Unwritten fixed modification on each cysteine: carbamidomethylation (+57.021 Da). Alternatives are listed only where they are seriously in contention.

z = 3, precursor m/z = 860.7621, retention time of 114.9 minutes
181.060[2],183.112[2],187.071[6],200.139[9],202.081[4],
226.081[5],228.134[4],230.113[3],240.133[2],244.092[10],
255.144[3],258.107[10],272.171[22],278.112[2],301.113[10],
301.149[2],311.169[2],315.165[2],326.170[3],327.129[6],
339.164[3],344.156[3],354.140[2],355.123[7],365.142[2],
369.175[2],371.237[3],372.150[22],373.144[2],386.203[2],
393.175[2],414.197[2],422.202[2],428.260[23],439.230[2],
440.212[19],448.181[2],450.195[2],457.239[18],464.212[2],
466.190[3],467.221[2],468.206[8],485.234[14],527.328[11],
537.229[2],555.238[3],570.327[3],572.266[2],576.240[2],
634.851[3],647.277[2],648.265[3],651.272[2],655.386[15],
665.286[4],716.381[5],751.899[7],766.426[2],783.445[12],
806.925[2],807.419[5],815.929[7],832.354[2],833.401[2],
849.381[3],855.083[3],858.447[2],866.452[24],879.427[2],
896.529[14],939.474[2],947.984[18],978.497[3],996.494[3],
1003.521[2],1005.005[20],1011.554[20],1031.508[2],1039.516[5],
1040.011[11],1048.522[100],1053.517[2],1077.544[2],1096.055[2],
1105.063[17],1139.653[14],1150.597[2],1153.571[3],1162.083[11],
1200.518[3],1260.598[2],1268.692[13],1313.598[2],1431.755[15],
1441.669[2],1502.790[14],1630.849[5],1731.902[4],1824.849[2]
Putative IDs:
#1 AGENISNYTQAYEKDLQQVGVPR, 99%
PTMs: none
Bond coverage: 19 of 22
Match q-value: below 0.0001
Protein match: Glycine zipper domain-containing protein (PA0070, Q9I762)
Location: 200-222
Taxon: Pseudomonas aeruginosa
Order taken from the database: A1-E3, P22-R23
Peak labels: 187.071: int(GE), 200.139: int(NI-CO), 202.081: int(SN), 226.081: int(EN-H2O), 228.134: int(NI), 230.113: a3, 244.092: int(EN), 255.144: y2-NH3, 258.107: b3, 272.171: y2, 278.112: int(NY), 301.113: int(GEN), 301.149: int(TQA), 315.165: int(NIS), 344.156: a4, 354.140: b4-H2O, 355.123: b4-NH3, 365.142: int(SNY), 371.237: y3, 372.150: b4, 393.175: int(YTQ), 414.197: int(GENI), 428.260: y4, 457.239: a5, 464.212: int(YTQA), 466.190: int(SNYT), 467.221: b5-H2O, 468.206: b5-NH3, 485.234: b5, 527.328: y5, 555.238: b6-NH3, 570.327: y10++, 572.266: b6, 634.851: y11++, 655.386: y6, 716.381: y12++, 751.899: y13++, 783.445: y7, 806.925: y14-H2O++, 807.419: y14-NH3++, 815.929: y14++, 855.083: precursor-NH3+++, 866.452: y15++, 896.529: y8, 939.474: y16-NH3++, 947.984: y16++, 996.494: y17-NH3++, 1005.005: y17++, 1011.554: y9, 1039.516: y18-H2O++, 1040.011: y18-NH3++, 1048.522: y18++, 1096.055: y19-H2O++, 1105.063: y19++, 1139.653: y10, 1153.571: y20-NH3++, 1162.083: y20++, 1268.692: y11, 1431.755: y12, 1502.790: y13, 1630.849: y14, 1731.902: y15

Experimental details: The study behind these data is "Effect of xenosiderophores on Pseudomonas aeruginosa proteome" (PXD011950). Biological source: Pseudomonas aeruginosa PAO1. Sample details: strain: PAO1; material: cell lysate; medium: iron-starvation medium. Protein digestion was performed with trypsin. Instrument: Q Exactive.